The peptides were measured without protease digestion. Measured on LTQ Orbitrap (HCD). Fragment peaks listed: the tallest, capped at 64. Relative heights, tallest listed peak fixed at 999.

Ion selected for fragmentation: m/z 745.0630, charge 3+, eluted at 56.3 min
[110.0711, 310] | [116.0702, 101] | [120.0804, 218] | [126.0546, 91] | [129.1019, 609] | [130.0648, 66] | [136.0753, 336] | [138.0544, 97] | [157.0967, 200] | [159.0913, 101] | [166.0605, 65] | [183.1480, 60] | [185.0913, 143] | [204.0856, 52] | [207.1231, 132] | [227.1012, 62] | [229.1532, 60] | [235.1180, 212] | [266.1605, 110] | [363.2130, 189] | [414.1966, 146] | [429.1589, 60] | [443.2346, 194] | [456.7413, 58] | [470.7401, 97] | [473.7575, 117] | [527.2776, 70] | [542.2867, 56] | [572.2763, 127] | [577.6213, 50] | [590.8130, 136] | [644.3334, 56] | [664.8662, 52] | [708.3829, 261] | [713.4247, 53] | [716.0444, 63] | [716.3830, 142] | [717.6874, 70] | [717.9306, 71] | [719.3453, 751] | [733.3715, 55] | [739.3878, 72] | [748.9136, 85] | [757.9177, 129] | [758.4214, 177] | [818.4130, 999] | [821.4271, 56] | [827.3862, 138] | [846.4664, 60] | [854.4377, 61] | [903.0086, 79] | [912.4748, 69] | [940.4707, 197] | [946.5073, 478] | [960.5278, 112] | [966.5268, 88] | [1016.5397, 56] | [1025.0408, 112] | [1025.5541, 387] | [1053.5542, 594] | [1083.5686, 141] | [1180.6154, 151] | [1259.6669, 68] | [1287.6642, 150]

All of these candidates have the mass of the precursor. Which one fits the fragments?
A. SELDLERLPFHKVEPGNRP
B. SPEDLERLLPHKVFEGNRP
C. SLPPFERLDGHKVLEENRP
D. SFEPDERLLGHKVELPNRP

B - SPEDLERLLPHKVFEGNRP. Matches (b and y ions) = 6 for A, 27 for B, 2 for C and 1 for D.

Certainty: 99%
Labelled peaks:
  818.4130 y7
  719.3453 y6
  1053.5542 b9
  946.5073 y8
  1025.5541 a9
  110.0711 imm H
  708.3829 b12²⁺
  120.0804 imm F
  235.1180 internal PH
  157.0967 a2
  940.4707 b8
  443.2346 y4
  363.2130 internal PHK
  758.4214 b13²⁺+i
  1180.6154 y10
  1287.6642 b11
  414.1966 b7²⁺
  185.0913 b2
  716.3830 y18³⁺+i
  1083.5686 y9
  827.3862 b7
  590.8130 y10²⁺
  207.1231 internal PH-CO
  757.9177 b13²⁺
  572.2763 y5
  473.7575 y8²⁺
  1025.0408 y17²⁺
  960.5278 y16²⁺
  266.1605 internal HK
  116.0702 y1
  470.7401 b8²⁺
  748.9136 b13-H2O²⁺
  903.0086 y15²⁺
  739.3878 precursor-NH3³⁺
  527.2776 b9²⁺
  912.4748 a8
  1259.6669 a11
  716.0444 y18³⁺
  227.1012 internal PE
  429.1589 b4
  846.4664 y14²⁺
  1016.5397 y17-NH3²⁺
  644.3334 b11²⁺
  542.2867 y9²⁺